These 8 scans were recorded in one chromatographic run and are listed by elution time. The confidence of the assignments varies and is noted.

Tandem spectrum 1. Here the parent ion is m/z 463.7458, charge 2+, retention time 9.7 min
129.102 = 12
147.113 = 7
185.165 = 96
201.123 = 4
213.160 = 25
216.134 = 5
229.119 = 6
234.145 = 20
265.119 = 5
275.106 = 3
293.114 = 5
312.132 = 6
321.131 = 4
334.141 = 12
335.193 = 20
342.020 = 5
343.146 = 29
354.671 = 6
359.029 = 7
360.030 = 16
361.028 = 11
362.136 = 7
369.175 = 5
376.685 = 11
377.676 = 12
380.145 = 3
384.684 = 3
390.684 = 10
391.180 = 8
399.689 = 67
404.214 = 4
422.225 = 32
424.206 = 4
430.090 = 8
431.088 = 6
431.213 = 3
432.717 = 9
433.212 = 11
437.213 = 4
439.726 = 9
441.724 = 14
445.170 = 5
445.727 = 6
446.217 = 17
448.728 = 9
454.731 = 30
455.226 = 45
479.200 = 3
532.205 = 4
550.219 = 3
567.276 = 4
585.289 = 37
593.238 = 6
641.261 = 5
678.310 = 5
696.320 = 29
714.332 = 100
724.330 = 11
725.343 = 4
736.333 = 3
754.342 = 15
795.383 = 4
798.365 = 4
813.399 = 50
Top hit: no reliable match

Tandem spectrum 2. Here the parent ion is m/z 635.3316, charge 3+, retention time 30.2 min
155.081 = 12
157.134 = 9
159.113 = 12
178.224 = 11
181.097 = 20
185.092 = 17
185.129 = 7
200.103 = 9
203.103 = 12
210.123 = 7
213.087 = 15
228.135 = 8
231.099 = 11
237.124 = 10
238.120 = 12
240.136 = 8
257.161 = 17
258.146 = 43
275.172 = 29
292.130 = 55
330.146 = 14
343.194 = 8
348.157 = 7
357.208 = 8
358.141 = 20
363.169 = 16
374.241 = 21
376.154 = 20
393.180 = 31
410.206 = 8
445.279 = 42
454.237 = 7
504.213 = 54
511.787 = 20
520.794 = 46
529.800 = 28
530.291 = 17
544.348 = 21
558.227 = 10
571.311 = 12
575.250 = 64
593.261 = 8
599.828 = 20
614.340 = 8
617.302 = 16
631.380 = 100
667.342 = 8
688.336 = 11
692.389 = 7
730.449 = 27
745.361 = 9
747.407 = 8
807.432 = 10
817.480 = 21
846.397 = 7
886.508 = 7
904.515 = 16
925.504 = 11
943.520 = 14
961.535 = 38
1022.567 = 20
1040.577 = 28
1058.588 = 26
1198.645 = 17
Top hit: ETYQALGT(-h2o)PGSSVSVAVQK, probability 75%; ETYQALGTPGS(-h2o)SVSVAVQK, probability 10%
Same sequence; the site is what is uncertain.
Marked peaks under the best match: 275.172 = y2, 374.241 = y3, 445.279 = y4, 544.348 = y5, 631.380 = y6, 730.449 = y7, 817.480 = y8, 904.515 = y9, 961.535 = y10, 1058.588 = y11, 529.800 = y11++, 571.311 = y12++, 1198.645 = y13, 599.828 = y13++, 231.099 = b2, 593.261 = b5, 846.397 = b8, 257.161 = y2-H2O, 258.146 = y2-NH3, 886.508 = y9-H2O, 943.520 = y10-H2O, 1040.577 = y11-H2O, 520.794 = y11-H2O++, 747.407 = y16-NH3++, 213.087 = b2-H2O, 376.154 = b3-H2O, 504.213 = b4-H2O, 575.250 = b5-H2O, 688.336 = b6-H2O, 745.361 = b7-H2O, 203.103 = a2, 155.081 = internal PG, 157.134 = internal AL-CO, 181.097 = internal T(-h2o)P, 185.129 = internal AL, 200.103 = internal QA, 228.135 = internal VQ, 238.120 = internal GT(-h2o)P, 292.130 = internal YQ, 363.169 = internal YQA, 393.180 = internal TYQ

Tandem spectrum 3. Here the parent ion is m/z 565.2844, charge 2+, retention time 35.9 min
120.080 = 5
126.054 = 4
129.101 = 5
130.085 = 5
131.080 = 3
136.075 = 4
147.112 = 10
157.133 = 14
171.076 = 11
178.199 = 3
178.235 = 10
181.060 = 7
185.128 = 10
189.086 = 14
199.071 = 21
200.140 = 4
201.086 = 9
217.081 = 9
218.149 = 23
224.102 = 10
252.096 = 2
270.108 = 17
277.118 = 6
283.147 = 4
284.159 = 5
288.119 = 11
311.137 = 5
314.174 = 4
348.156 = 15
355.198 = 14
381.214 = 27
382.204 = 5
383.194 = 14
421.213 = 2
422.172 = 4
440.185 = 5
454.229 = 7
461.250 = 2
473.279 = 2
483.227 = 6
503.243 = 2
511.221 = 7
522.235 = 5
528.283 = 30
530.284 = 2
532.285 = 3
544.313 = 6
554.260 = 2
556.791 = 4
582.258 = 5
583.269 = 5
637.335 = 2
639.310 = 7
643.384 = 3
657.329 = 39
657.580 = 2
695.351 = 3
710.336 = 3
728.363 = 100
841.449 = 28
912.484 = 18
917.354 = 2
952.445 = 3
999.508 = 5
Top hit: EAALSEFYAK selected as M+1, probability 98%
Modified residues: none; Explained intensity: 31%
Marked peaks: 147.112 = y1, 218.149 = y2, 381.214 = y3, 528.283 = y4, 657.329 = y5, 999.508 = y9, 201.086 = b2, 129.101 = y1-H2O, 130.085 = y1-NH3, 200.140 = y2-H2O, 639.310 = y5-H2O, 454.229 = b5-H2O, 583.269 = b6-H2O, 511.221 = internal EFYA, 120.080 = imm(F), 136.075 = imm(Y)

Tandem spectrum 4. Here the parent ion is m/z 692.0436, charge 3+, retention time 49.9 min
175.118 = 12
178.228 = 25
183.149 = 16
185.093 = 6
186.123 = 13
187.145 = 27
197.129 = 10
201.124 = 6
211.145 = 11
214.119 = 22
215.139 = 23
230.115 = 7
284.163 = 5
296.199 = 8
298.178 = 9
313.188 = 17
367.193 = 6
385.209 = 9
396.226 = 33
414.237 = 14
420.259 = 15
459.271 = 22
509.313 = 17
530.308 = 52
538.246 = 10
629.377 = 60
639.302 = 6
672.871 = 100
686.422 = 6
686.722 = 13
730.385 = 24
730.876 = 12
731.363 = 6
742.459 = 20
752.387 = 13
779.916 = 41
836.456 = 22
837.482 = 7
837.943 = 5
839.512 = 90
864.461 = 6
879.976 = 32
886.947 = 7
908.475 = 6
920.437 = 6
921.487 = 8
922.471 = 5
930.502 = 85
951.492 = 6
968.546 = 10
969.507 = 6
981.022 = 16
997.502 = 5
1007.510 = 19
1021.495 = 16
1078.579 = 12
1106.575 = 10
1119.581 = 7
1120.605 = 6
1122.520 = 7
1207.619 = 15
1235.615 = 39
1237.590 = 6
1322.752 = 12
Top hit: LTTSLVDPTGVEPLVAGQVR with a sodium ion in place of a proton (+21.982 Da) (unlocalised), probability 90%
Marked peaks: 175.118 = y1, 459.271 = y4, 530.308 = y5, 629.377 = y6, 742.459 = y7, 839.512 = y8, 420.259 = y8++, 968.546 = y9, 1322.752 = y13, 730.385 = y14++, 779.916 = y15++, 836.456 = y16++, 879.976 = y17++, 930.502 = y18++, 981.022 = y19++, 215.139 = b2, 752.387 = b7, 1007.510 = b10, 1106.575 = b11, 1235.615 = b12, 921.487 = y18-H2O++, 197.129 = b2-H2O, 298.178 = b3-H2O, 385.209 = b4-H2O, 187.145 = a2, 1078.579 = a11, 1207.619 = a12, 183.149 = internal PL-CO, 201.124 = internal SL, 211.145 = internal PL

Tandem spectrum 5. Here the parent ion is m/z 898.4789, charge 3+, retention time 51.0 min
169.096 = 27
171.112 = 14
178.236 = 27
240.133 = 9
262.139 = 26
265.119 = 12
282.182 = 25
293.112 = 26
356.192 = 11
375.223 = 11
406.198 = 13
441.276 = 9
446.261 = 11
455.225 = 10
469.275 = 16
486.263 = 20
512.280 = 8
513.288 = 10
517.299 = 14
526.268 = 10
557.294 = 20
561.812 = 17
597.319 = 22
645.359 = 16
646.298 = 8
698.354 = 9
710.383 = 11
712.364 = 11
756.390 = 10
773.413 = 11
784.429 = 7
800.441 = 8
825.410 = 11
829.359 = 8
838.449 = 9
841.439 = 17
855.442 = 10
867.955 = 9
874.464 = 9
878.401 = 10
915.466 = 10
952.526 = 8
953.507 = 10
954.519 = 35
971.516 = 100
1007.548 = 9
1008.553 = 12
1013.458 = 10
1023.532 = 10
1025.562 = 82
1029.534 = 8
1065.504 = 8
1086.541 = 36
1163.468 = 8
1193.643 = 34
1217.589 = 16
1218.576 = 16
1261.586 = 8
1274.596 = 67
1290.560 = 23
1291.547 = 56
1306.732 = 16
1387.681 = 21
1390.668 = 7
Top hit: unidentified

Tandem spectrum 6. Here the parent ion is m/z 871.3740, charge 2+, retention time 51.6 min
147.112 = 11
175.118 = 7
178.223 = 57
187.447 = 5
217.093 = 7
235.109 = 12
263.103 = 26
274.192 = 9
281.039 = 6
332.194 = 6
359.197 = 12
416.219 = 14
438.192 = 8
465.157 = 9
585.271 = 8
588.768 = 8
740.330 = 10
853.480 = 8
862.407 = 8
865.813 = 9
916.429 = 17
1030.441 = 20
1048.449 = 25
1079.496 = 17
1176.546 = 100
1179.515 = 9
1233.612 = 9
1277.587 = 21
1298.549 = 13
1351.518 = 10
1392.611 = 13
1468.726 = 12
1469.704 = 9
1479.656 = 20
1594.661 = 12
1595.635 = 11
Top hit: FDSDTPYSIMFGPDK, carrying a sodium ion in place of a proton (+21.982 Da) at an undetermined site, probability 90%
Marked peaks: 147.112 = y1, 438.192 = y4, 585.271 = y5, 916.429 = y8, 1079.496 = y9, 1176.546 = y10, 588.768 = y10++, 1277.587 = y11, 1392.611 = y12, 1479.656 = y13, 740.330 = y13++, 1594.661 = y14, 263.103 = b2, 465.157 = b4, 1595.635 = b14, 235.109 = a2

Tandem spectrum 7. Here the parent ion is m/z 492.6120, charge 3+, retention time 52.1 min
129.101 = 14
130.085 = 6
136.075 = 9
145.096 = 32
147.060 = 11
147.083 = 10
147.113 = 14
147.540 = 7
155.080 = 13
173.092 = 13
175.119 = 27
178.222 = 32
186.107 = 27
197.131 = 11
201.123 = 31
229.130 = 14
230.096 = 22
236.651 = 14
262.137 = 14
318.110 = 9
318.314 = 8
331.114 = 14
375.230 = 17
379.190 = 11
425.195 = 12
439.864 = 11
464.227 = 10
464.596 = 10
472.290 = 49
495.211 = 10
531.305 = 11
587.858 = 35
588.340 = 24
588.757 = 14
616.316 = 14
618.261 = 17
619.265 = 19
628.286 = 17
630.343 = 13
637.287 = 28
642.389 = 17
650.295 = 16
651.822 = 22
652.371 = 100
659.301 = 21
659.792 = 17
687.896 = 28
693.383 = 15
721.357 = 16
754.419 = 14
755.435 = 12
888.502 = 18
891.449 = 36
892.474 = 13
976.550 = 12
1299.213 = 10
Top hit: unknown

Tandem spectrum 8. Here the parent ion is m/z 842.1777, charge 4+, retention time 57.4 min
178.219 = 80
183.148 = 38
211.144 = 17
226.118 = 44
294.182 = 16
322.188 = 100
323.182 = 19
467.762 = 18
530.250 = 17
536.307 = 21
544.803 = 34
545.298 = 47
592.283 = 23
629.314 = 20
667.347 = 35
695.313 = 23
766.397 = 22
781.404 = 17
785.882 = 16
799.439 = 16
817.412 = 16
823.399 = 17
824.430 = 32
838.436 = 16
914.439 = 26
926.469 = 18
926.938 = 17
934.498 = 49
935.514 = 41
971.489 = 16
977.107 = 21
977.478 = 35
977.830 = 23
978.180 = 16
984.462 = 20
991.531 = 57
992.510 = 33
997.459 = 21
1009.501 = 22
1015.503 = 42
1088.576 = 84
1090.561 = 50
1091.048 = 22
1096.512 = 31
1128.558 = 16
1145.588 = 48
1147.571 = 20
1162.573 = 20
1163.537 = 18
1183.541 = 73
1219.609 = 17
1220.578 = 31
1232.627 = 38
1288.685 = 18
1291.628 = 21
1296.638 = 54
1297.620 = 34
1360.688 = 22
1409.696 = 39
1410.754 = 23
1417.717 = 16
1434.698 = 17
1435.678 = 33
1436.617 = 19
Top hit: GPAPLSLALEHVNVDGDGNVLLSSWKEEDFR selected as M+1, probability 55%
Marked peaks: 322.188 = y2, 823.399 = y6, 1096.512 = y8, 1183.541 = y9, 592.283 = y9++, 1296.638 = y10, 1409.696 = y11, 226.118 = b3

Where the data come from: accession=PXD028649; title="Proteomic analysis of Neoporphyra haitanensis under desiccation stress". Species sampled: Pyropia haitanensis. Sample conditions: material: thalli; treatment: desiccation to 5% relative water content. enzyme=trypsin. MS/MS on Orbitrap Fusion Lumos, fragmentation by HCD.